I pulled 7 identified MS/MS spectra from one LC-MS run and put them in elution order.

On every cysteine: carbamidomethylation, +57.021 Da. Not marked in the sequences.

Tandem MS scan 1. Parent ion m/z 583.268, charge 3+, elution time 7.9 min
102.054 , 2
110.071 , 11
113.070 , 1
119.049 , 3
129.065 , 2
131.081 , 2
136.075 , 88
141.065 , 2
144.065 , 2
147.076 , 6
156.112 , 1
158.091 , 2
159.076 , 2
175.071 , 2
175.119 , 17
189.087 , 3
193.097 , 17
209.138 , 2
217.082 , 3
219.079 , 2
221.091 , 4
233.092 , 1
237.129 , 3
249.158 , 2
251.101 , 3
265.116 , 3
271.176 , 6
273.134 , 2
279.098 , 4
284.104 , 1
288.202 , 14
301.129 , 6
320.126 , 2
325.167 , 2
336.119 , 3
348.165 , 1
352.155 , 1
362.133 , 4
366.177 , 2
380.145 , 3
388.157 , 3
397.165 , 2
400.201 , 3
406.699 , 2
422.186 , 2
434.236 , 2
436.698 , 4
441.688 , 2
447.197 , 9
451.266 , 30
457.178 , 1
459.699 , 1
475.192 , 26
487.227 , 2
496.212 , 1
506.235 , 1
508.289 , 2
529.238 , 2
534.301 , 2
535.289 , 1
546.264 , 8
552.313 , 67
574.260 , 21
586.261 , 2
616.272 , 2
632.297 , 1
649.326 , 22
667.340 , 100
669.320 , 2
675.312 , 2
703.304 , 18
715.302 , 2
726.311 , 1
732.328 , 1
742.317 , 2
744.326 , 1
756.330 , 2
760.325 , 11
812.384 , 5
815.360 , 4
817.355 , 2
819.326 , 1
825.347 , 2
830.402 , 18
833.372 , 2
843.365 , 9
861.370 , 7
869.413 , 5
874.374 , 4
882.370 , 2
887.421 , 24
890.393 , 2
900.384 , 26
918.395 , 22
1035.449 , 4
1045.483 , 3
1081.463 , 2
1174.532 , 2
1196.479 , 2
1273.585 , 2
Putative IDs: {"SSYHVEGTGYDTYLR": 0.99}
PTMs: none
Calculated mass: 1746.7849 Da
Measured neutral mass: 1746.782 Da
Fragment matches:
- 667.340: y5
- 136.075: Y immonium
- 552.313: y4
- 451.266: y3
- 900.384: b9-H2O
- 475.192: b4
- 887.421: y7
- 649.326: y5-H2O
- 918.395: b9
- 574.260: b5
- 830.402: y6
- 703.304: b6
- 193.097: int(GY-CO)
- 175.119: y1
- 288.202: y2
- 760.325: b7
- 110.071: H immonium
- 447.197: a4
- 843.365: b8-H2O
- 546.264: a5
- 861.370: b8
- 271.176: y2-NH3
- 301.129: int(YH)
- 147.076: a2
- 812.384: y6-H2O
- 869.413: y7-H2O
- 279.098: int(YD)
- 221.091: int(GY)
- 362.133: int(YDT-H2O)
- 380.145: int(YDT)
- 217.082: int(DT)
- 189.087: int(DT-CO)
- 336.119: int(GYD)
- 265.116: int(TY)
- 1045.483: y9
- 251.101: int(SY)
- 175.071: b2
- 320.126: b3-H2O
- 434.236: y3-NH3
- 159.076: int(GT)
- 422.186: b8-H2O^2+
- 102.054: E immonium
- 529.238: int(YHVE)
- 273.134: int(YH-CO)
- 131.081: int(GT-CO)
- 534.301: y4-H2O
- 890.393: a9
- 487.227: int(SYHV)
- 1196.479: b11
- 675.312: a6
- 742.317: b7-H2O
- 1081.463: b10
- 406.699: y6-H2O^2+
- 141.065: int(GT-H2O)
- 833.372: a8
- 366.177: int(HVE)
- 325.167: y5-H2O^2+
- 158.091: y1-NH3
- 1174.532: y10
- 459.699: b9^2+
- 535.289: y4-NH3
- 457.178: b4-H2O
- 348.165: int(HVE-H2O)
- 732.328: a7
- 233.092: int(SY-H2O)
- 352.155: b6^2+

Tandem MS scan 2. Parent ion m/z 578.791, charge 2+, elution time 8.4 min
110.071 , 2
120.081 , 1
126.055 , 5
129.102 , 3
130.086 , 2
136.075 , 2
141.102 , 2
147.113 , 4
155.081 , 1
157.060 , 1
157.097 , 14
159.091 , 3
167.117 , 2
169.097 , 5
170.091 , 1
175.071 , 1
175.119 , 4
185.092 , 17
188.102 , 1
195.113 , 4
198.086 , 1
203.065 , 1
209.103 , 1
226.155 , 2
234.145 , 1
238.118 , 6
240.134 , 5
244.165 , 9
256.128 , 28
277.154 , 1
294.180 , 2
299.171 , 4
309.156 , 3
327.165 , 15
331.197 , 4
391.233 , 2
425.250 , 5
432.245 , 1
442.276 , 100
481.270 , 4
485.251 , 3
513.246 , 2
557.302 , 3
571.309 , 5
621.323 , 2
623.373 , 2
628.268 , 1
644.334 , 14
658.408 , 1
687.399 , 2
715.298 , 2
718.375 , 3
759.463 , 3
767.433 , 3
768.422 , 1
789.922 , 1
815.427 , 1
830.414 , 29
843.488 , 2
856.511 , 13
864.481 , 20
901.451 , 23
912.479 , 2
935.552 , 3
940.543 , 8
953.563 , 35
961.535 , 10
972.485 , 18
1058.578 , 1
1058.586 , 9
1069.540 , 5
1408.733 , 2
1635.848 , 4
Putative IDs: {"SPAAWSDPGLR": 0.99}
PTMs: none
Calculated mass: 1155.5673 Da
Measured neutral mass: 1155.567 Da
Fragment matches:
- 442.276: y4
- 830.414: y7
- 256.128: b3
- 901.451: y8
- 972.485: y9
- 185.092: b2
- 327.165: b4
- 644.334: y6
- 157.097: a2
- 238.118: b3-H2O
- 240.134: int(PAA)
- 169.097: int(PA)
- 1069.540: y10
- 425.250: y4-NH3
- 299.171: a4
- 175.119: y1
- 485.251: a5
- 159.091: W immonium
- 309.156: b4-H2O
- 557.302: y5
- 141.102: int(PA-CO)
- 513.246: b5
- 715.298: b7
- 155.081: int(PG)
- 628.268: int(PAAWSD)
- 203.065: int(SD)
- 175.071: int(SD-CO)

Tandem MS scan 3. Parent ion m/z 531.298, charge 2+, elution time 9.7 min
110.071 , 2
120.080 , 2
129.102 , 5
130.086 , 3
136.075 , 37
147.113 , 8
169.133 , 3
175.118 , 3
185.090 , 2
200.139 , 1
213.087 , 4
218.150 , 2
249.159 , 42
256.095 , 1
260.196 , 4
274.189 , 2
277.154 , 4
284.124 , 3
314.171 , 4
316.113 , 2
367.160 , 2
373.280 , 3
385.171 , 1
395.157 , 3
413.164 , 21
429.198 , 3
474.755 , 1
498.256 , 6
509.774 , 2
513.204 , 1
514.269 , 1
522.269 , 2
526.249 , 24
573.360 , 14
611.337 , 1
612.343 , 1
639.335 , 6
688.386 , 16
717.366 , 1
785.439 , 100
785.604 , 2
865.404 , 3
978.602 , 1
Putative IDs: {"LYPDAEIIK": 0.99}
PTMs: none
Calculated mass: 1060.5805 Da
Measured neutral mass: 1060.581 Da
Fragment matches:
- 785.439: y7
- 249.159: a2
- 136.075: Y immonium
- 526.249: int(PDAEI)
- 413.164: int(PDAE)
- 688.386: y6
- 573.360: y5
- 147.113: y1
- 639.335: int(PDAEII)
- 129.102: y1-H2O
- 260.196: y2
- 277.154: b2
- 314.171: int(AEI)
- 213.087: int(PD)
- 429.198: int(DAEI)
- 284.124: int(PDA)
- 130.086: y1-NH3
- 373.280: y3
- 185.090: int(PD-CO)
- 316.113: int(DAE)
- 474.755: y8^2+

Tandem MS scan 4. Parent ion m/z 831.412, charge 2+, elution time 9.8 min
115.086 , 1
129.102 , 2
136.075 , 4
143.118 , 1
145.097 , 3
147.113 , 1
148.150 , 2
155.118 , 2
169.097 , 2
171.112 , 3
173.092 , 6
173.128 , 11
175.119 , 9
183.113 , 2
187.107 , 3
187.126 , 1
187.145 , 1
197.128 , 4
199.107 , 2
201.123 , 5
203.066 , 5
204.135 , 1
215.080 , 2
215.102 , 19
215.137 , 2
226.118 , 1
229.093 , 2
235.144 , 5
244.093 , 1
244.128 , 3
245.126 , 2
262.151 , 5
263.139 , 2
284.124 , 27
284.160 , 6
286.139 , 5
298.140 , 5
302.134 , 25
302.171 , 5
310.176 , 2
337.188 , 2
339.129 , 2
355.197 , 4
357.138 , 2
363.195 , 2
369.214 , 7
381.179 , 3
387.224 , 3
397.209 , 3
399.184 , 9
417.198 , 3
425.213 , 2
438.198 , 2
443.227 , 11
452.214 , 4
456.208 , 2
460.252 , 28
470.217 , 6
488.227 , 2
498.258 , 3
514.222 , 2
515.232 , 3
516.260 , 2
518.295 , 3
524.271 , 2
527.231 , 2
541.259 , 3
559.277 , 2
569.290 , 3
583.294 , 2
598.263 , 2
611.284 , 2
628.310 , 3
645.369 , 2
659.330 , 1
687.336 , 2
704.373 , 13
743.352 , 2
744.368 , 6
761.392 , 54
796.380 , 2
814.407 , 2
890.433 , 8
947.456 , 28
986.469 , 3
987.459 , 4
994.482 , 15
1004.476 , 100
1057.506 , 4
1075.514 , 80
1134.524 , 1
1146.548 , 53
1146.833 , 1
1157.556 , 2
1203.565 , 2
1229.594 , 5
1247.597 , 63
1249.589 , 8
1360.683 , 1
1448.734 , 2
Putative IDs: {"VDSITAAGGEGPFPTSR": 0.99}
PTMs: none
Calculated mass: 1660.8057 Da
Measured neutral mass: 1660.809 Da
Fragment matches:
- 1004.476: y10
- 1075.514: y11
- 1247.597: y13
- 761.392: y7
- 1146.548: y12
- 460.252: y4
- 947.456: y9
- 284.124: b3-H2O
- 302.134: b3
- 215.102: b2
- 704.373: y6
- 443.227: y4-NH3
- 173.128: int(SI-CO)
- 175.119: y1
- 890.433: y8
- 284.160: int(SIT-H2O)
- 744.368: y7-NH3
- 173.092: int(TA)
- 203.066: int(DS)
- 201.123: int(SI)
- 1229.594: y13-H2O
- 262.151: y2
- 286.139: int(PTS)
- 302.171: int(SIT)
- 1057.506: y11-H2O
- 987.459: y10-NH3
- 197.128: int(IT-H2O)
- 187.107: a2
- 417.198: int(DSIT)
- 397.209: b4-H2O
- 145.097: int(TA-CO)
- 498.258: b5-H2O
- 986.469: y10-H2O
- 569.290: b6-H2O
- 171.112: int(PT-CO)
- 244.128: int(TAA)
- 215.137: int(IT)
- 245.126: y2-NH3
- 183.113: int(SI-H2O)
- 199.107: int(PT)
- 363.195: y3
- 516.260: b5
- 244.093: int(GGE)
- 1360.683: y14
- 226.118: int(TAA-H2O)
- 187.145: int(IT-CO)

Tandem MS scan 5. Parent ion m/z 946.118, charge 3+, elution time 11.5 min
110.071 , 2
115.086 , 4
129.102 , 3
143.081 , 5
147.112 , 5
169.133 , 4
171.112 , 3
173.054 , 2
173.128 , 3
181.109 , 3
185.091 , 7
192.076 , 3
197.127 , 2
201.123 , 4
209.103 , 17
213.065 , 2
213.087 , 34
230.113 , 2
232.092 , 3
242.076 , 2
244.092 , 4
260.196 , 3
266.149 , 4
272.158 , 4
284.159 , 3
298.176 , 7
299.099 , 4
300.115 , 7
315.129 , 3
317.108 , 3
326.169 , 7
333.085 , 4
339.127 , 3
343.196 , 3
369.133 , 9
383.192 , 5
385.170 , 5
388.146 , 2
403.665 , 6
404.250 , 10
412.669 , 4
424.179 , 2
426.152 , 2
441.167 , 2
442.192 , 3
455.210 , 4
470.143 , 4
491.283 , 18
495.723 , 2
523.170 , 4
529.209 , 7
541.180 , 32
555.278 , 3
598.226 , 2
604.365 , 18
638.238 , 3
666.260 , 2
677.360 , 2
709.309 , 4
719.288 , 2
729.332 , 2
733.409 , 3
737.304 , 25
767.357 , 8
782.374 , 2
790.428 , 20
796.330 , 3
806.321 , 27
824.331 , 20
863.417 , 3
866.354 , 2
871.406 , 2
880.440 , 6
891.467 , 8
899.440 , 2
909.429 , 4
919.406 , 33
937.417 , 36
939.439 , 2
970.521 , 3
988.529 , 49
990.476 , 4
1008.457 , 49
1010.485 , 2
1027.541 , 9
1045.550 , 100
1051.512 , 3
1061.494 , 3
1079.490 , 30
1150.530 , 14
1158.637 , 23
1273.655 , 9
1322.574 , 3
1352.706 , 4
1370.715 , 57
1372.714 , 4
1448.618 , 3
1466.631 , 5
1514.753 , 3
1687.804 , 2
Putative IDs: {"AHCGDPVSLAAAGDGSPDIGPTGELSGSLK": 0.99}
PTMs: only the fixed ones
Calculated mass: 2835.3345 Da
Measured neutral mass: 2835.332 Da
Fragment matches:
- 1045.550: y11
- 1370.715: y14
- 988.529: y10
- 1008.457: b10
- 937.417: b9
- 213.087: int(DP)
- 919.406: b9-H2O
- 541.180: b5
- 1079.490: b11
- 806.321: b8-H2O
- 737.304: b7
- 1158.637: y12
- 824.331: b8
- 790.428: y8
- 491.283: y5
- 604.365: y6
- 209.103: b2
- 1150.530: b12
- 404.250: y4
- 1273.655: y13
- 369.133: b3
- 1027.541: y11-H2O
- 891.467: y9
- 326.169: int(PDI)
- 185.091: int(SP)
- 403.665: b8-H2O^2+
- 1466.631: b16
- 385.170: int(PTGE)
- 383.192: int(PDIG)
- 147.112: y1
- 143.081: int(AA)
- 169.133: int(PV-CO)
- 709.309: a7
- 470.143: int(HCGD)
- 333.085: int(CGD)
- 1352.706: y14-H2O
- 412.669: b8^2+
- 523.170: b5-H2O
- 244.092: int(AGD)
- 266.149: int(PVS-H2O)
- 115.086: int(AA-CO)
- 201.123: int(SL)
- 272.158: int(SLA)
- 284.159: int(PVS)
- 173.128: int(SL-CO)
- 260.196: y2
- 970.521: y10-H2O
- 315.129: int(AAGD)
- 638.238: b6
- 1448.618: b16-H2O
- 129.102: y1-H2O
- 1322.574: b14
- 171.112: int(IG)
- 343.196: int(SLAA)
- 317.108: int(GDGS)
- 1514.753: y16
- 733.409: y7
- 232.092: int(SGS)
- 181.109: a2
- 173.054: int(GD)
- 426.152: b4
- 110.071: H immonium
- 719.288: b7-H2O
- 495.723: b10-H2O^2+
- 197.127: int(PV)

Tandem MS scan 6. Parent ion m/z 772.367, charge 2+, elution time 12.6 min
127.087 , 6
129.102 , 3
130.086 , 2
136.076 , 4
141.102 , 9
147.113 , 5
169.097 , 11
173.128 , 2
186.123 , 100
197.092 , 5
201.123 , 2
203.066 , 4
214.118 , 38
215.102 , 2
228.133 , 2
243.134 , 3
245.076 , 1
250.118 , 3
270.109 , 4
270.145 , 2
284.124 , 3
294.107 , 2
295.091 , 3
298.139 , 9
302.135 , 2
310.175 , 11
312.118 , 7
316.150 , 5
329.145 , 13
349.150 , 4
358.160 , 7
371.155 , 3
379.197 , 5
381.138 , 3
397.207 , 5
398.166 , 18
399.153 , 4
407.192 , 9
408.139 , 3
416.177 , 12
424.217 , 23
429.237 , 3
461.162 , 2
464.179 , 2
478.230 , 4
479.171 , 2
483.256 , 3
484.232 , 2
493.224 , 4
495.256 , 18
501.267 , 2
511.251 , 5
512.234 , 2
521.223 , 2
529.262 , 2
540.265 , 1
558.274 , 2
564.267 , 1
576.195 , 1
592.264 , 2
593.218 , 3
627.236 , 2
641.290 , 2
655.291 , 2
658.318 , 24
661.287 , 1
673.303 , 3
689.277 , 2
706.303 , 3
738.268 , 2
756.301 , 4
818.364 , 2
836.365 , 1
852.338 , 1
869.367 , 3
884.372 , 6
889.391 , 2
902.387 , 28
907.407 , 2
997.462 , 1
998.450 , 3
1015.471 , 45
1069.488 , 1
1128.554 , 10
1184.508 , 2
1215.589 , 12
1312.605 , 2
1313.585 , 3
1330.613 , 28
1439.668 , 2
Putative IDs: {"NVDSILEDYANYK": 0.99}
PTMs: none
Calculated mass: 1542.7202 Da
Measured neutral mass: 1542.719 Da
Fragment matches:
- 186.123: a2
- 1015.471: y8
- 214.118: b2
- 902.387: y7
- 1330.613: y11
- 658.318: y5
- 424.217: y3
- 495.256: y4
- 398.166: b4-H2O
- 329.145: b3
- 416.177: b4
- 1215.589: y10
- 310.175: y2
- 1128.554: y9
- 298.139: int(DSI-H2O)
- 407.192: y3-NH3
- 312.118: b3-NH3
- 358.160: int(LED)
- 884.372: y7-H2O
- 511.251: b5-H2O
- 316.150: int(DSI)
- 197.092: b2-NH3
- 147.113: y1
- 203.066: int(DS)
- 349.150: int(YAN)
- 399.153: b4-NH3
- 478.230: y4-NH3
- 136.076: Y immonium
- 998.450: y8-NH3
- 408.139: int(EDY)
- 284.124: int(VDS-H2O)
- 429.237: int(DSIL)
- 1313.585: y11-NH3
- 129.102: y1-H2O
- 243.134: int(LE)
- 302.135: int(VDS)
- 464.179: int(DYAN)
- 501.267: a5
- 512.234: b5-NH3
- 215.102: int(VD)
- 1312.605: y11-H2O
- 641.290: y5-NH3
- 130.086: y1-NH3
- 521.223: int(LEDY)
- 173.128: int(SI-CO)
- 201.123: int(SI)
- 529.262: b5
- 997.462: y8-H2O
- 245.076: int(ED)

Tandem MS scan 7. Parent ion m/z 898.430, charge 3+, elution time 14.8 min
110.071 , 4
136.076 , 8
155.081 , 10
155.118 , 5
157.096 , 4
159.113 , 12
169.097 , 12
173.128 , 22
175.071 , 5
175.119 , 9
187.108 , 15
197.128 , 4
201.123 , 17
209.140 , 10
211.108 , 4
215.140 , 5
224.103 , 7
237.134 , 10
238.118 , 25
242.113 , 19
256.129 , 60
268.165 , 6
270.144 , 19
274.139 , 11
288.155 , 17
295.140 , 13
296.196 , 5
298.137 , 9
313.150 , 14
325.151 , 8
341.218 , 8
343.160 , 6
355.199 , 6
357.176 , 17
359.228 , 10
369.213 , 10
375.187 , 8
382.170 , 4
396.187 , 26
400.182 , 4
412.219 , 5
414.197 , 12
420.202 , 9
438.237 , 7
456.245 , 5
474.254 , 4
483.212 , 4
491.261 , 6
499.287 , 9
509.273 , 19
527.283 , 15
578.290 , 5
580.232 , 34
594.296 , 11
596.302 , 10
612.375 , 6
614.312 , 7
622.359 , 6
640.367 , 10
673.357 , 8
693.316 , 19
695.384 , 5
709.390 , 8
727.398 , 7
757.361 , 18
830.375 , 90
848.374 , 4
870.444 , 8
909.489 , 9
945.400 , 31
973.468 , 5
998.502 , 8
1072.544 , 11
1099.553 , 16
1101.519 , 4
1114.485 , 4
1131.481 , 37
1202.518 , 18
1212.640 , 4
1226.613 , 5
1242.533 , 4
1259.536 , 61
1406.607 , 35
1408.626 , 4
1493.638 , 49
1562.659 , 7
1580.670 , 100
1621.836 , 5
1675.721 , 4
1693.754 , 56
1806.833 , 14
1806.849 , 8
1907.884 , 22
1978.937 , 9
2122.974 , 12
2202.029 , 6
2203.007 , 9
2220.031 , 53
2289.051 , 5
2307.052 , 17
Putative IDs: {"VSSISPGSATLLSSFGAWDHICNMR": 0.99}
PTMs: only the fixed ones
Calculated mass: 2692.2738 Da
Measured neutral mass: 2692.268 Da
Fragment matches:
- 1580.670: y13
- 830.375: y6
- 1259.536: y10
- 256.129: b3-H2O
- 1693.754: y14
- 2220.031: y20
- 1493.638: y12
- 1131.481: y8
- 1406.607: y11
- 580.232: y4
- 945.400: y7
- 1907.884: y16
- 173.128: int(SI-CO)
- 270.144: int(SSI-H2O)
- 693.316: y5
- 242.113: int(SPG)
- 1202.518: y9
- 2307.052: y21
- 201.123: int(SI)
- 288.155: int(SSI)
- 527.283: int(PGSATL)
- 187.108: b2
- 313.150: int(PGSA)
- 414.197: int(PGSAT)
- 169.097: b2-H2O
- 159.113: a2
- 2122.974: y19
- 274.139: b3
- 369.213: b4-H2O
- 155.081: int(PG)
- 420.202: y3
- 2203.007: y20-NH3
- 1978.937: y17
- 175.119: y1
- 375.187: int(SSIS)
- 1806.849: y15
- 1562.659: y13-H2O
- 224.103: int(SPG-H2O)
- 2202.029: y20-H2O
- 355.199: int(ISPG)
- 456.245: b5-H2O
- 2289.051: y21-H2O
- 215.140: int(TL)
- 175.071: int(SS)
- 474.254: b5
- 110.071: H immonium
- 1101.519: y20-H2O^2+
- 197.128: int(TL-H2O)

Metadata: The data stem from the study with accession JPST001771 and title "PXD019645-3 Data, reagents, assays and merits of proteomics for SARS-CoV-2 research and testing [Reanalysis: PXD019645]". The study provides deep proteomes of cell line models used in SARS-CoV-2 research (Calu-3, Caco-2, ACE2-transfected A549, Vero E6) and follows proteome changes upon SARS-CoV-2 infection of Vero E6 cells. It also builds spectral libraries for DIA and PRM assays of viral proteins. Cell lysates digested, peptides fractionated into many fractions (possibly stable isotope labelled), analysed by LC-MS/MS on an Orbitrap Fusion Lumos; reanalysed with MaxQuant. Conditions of this sample: material: cells. Protease for the digest: trypsin. The instrument in this experiment was Orbitrap Fusion Lumos.